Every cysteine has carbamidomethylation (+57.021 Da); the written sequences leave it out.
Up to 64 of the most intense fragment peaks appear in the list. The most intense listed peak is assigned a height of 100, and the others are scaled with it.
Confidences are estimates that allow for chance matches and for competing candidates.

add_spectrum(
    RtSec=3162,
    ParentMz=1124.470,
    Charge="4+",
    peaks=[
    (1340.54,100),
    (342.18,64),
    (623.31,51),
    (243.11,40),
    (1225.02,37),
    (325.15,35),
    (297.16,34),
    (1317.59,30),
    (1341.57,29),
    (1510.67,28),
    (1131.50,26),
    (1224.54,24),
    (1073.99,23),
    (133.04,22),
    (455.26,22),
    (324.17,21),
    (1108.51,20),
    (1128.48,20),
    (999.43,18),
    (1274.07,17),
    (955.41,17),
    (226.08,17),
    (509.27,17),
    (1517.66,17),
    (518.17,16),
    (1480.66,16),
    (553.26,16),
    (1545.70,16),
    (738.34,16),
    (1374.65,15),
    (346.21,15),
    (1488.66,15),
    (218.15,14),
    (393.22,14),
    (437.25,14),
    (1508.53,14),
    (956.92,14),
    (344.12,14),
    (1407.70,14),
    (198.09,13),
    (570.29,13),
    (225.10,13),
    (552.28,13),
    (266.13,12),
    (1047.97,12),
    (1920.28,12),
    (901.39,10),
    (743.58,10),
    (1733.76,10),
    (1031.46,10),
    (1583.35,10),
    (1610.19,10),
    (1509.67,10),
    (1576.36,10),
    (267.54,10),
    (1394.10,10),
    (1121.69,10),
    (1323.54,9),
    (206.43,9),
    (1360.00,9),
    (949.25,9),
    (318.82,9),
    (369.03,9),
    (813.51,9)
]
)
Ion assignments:
133.04	C(cam) immonium
218.15	y2
225.10	b2-H2O
226.08	b2-NH3
243.11	b2
266.13	HQ internal
324.17	b3-H2O
325.15	b3-NH3
342.18	b3
344.12	GGND internal
346.21	y3
437.25	b4-H2O
455.26	b4
509.27	y4
552.28	b5-H2O
553.26	b5-NH3
570.29	b5
623.31	y5
738.34	y6
901.39	b8
955.41	b9-NH3
956.92	y16(2+)
999.43	y8
1073.99	y18(2+)
1128.48	y9
1131.50	y19(2+)
1224.54	y20(2+)
1274.07	y21(2+)
1317.59	y22(2+)
1323.54	y11-NH3
1340.54	y11
1488.66	y25(2+)
1510.67	y13
1545.70	y27(2+)
1610.19	y28(2+)
1733.76	y30(2+)
Candidates, best first:
* QNVIDCGNAGSCEGGNDLSVWDYAHQHGIPDETCN[+0.9840]NYQAK - 0.80
* QNVIDCGNAGSCEGGNDLSVWDYAHQHGIPDETCNN[+0.9840]YQAK - 0.20
The fragments leave the site open.
Protein match: Cathepsin Z (CTSZ, Q9UBR2)
Protein's organism: Homo sapiens
Neutral mass: 4493.851 Da

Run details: Taxon: Homo sapiens. Experimental condition: clinical group: histologically normal; time: adult; material: monocytes; extract: basic reversed-phase peptide fractionation; method: basic reversed-phase fractionation, LTQ Orbitrap Elite; fraction: 17. The peptide ions were fragmented by HCD.